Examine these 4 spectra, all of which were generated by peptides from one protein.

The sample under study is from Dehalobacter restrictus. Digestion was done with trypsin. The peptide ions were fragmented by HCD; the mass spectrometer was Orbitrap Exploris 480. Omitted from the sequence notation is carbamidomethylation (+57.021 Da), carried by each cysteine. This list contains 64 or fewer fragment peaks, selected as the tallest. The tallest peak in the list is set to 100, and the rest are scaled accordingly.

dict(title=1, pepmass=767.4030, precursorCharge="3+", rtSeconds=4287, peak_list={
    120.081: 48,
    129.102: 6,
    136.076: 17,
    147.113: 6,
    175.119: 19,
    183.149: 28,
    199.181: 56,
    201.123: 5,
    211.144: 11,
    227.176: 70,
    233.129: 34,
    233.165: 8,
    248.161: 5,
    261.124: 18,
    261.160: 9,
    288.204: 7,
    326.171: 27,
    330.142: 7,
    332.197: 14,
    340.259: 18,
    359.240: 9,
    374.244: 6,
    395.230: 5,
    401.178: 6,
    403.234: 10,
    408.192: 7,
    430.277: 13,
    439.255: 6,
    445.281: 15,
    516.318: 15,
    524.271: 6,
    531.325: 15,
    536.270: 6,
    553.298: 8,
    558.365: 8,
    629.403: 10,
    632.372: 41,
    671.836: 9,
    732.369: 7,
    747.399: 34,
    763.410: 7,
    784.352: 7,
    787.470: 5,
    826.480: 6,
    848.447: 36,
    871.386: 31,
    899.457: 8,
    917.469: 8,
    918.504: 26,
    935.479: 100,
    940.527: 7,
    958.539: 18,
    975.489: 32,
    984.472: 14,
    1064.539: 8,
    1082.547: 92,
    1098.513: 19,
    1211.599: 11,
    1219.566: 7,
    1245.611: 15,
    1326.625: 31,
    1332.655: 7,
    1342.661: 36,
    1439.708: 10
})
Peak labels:
* 935.479 = y9
* 1082.547 = y10
* 227.176 = b2
* 199.181 = a2
* 120.081 = F immonium
* 632.372 = y6
* 1342.661 = y12
* 848.447 = y8
* 233.129 = PY-CO internal
* 747.399 = y7
* 175.119 = y1
* 261.124 = PY internal
* 340.259 = b3
* 958.539 = b10
* 136.076 = Y immonium
* 1245.611 = y11
* 531.325 = y5
* 445.281 = IIFA internal
* 332.197 = IFA internal
* 430.277 = y4
* 629.403 = b6
* 403.234 = IFAA internal
* 671.836 = y12^2
* 359.240 = y3
* 261.160 = IF internal
* 558.365 = b5
* 1064.539 = y10-H2O
* 233.165 = IF-CO internal
* 917.469 = y9-H2O
* 288.204 = y2
* 940.527 = b10-H2O
* 330.142 = GTGN internal
* 408.192 = PYF internal
* 374.244 = IIF internal
* 826.480 = b9-H2O
* 787.470 = b8
Assignment: IIIFAAGTGNPYFSTDTTAALR
Estimated probability: 0.99

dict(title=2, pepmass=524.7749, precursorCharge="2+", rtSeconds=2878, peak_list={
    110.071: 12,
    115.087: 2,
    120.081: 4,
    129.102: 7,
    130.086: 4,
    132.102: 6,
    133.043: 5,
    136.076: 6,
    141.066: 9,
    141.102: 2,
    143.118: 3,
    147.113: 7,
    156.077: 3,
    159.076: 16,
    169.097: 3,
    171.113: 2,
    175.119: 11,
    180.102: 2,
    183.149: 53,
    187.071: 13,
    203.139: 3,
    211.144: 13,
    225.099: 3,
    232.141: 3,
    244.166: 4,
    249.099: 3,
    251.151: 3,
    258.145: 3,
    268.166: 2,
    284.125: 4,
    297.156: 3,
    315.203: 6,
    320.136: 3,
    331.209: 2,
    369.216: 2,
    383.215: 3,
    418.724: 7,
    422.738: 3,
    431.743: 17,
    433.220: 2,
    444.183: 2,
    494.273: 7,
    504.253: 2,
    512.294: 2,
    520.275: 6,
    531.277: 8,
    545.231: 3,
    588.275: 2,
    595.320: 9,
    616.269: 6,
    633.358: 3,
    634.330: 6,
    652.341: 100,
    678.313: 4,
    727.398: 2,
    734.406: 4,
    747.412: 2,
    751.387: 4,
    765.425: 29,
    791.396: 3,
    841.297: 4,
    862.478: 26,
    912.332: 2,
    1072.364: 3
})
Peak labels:
* 652.341 = y6
* 183.149 = PI-CO internal
* 765.425 = y7
* 862.478 = y8
* 431.743 = y8^2
* 159.076 = a2
* 187.071 = b2
* 211.144 = PI internal
* 175.119 = y1
* 595.320 = y5
* 494.273 = y4
* 136.076 = Y immonium
* 634.330 = y6-H2O
* 284.125 = b3
* 422.738 = y8-H2O^2
* 383.215 = y7^2
* 143.118 = IG-CO internal
* 232.141 = y2
* 268.166 = PIG internal
* 331.209 = y3
* 747.412 = y7-H2O
* 171.113 = IG internal
* 369.216 = PIGT internal
Assignment: GEPIGTYVGR
Estimated probability: 0.99

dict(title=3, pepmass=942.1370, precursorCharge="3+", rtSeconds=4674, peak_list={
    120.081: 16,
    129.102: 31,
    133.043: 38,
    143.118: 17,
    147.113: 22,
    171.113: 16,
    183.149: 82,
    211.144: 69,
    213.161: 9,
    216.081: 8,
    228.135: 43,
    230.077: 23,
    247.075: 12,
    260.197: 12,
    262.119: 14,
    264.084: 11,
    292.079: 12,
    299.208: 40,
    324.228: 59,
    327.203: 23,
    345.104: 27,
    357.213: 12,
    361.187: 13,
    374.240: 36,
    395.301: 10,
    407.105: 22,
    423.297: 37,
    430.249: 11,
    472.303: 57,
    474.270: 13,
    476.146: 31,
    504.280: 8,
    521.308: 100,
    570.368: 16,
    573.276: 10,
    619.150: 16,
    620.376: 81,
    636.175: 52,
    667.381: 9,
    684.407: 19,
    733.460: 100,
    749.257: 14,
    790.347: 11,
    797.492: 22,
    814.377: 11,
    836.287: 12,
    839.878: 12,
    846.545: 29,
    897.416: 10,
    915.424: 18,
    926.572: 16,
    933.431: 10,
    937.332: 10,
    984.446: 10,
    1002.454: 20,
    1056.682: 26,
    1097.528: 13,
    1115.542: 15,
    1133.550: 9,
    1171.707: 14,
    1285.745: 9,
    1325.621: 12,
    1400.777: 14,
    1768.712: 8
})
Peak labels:
* 733.460 = y6
* 521.308 = y4
* 183.149 = IP-CO internal
* 620.376 = y5
* 211.144 = IP internal
* 324.228 = IPI internal
* 472.303 = y8^2
* 228.135 = b3
* 299.208 = a4
* 133.043 = C(cam) immonium
* 423.297 = PIIV internal
* 374.240 = y3
* 476.146 = MDND internal
* 129.102 = y1-H2O
* 846.545 = y7
* 345.104 = DND internal
* 1056.682 = y9
* 230.077 = DN internal
* 327.203 = b4
* 407.105 = CMD internal
* 147.113 = y1
* 1002.454 = b11-H2O
* 684.407 = PIIVFN internal
* 915.424 = b10-H2O
* 143.118 = a2
* 120.081 = F immonium
* 171.113 = b2
* 926.572 = y8-NH3
* 570.368 = PIIVF internal
* 1115.542 = b12-H2O
* 1171.707 = y10
* 262.119 = FN internal
* 1400.777 = y12
* 474.270 = IVFN internal
* 361.187 = VFN internal
* 247.075 = MD internal
* 260.197 = y2
* 357.213 = y3-NH3
* 292.079 = CM internal
* 814.377 = b9-H2O
* 264.084 = CM-CO internal
* 933.431 = b10
* 573.276 = b6
* 1285.745 = y11
* 213.161 = IV internal
* 1133.550 = b12
* 1768.712 = b17
* 504.280 = y4-NH3
Assignment: GLGVMDSTATSLCMDNDIPIIVFNLK
Estimated probability: 0.99

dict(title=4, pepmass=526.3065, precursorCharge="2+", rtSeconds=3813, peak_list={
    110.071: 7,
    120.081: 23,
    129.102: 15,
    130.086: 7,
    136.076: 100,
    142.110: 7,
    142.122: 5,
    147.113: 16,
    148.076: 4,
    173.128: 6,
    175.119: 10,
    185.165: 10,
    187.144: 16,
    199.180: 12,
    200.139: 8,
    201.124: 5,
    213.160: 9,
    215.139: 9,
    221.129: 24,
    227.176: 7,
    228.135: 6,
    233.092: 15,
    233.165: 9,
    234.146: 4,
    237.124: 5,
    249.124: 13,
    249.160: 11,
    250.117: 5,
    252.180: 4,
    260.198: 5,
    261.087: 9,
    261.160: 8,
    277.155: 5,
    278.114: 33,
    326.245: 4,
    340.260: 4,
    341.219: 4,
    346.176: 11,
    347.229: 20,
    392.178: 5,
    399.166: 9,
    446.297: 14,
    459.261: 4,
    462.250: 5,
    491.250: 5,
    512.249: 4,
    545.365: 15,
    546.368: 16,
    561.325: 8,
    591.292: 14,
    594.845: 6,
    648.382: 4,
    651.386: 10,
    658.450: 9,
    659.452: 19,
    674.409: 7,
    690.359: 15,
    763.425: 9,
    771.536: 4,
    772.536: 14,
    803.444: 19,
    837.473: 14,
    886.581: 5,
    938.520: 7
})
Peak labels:
* 136.076 = Y immonium
* 347.229 = y3
* 147.113 = y1
* 187.144 = a2
* 129.102 = y1-H2O
* 446.297 = y4
* 837.473 = y7
* 215.139 = b2
* 561.325 = y5
* 674.409 = y6
* 938.520 = y8
* 130.086 = y1-NH3
* 491.250 = YLDV internal
* 234.146 = y2
Assignment: LTYLDVLSK
Estimated probability: 0.99
Probable co-eluting peptide: TFLVEVMGR/2 at m/z 526.28, with y1 175.119, b2 249.124, y4 462.250, y5 591.292, y6 690.359, y7 803.444

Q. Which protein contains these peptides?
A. Uridylate kinase (pyrH, A0A857DFY6).

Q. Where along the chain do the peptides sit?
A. IIIFAAGTGNPYFSTDTTAALR (128-149), LTYLDVLSK (184-192), GLGVMDSTATSLCMDNDIPIIVFNLK (193-218), GEPIGTYVGR (229-238).

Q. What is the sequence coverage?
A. 67 of its 238 residues (28%).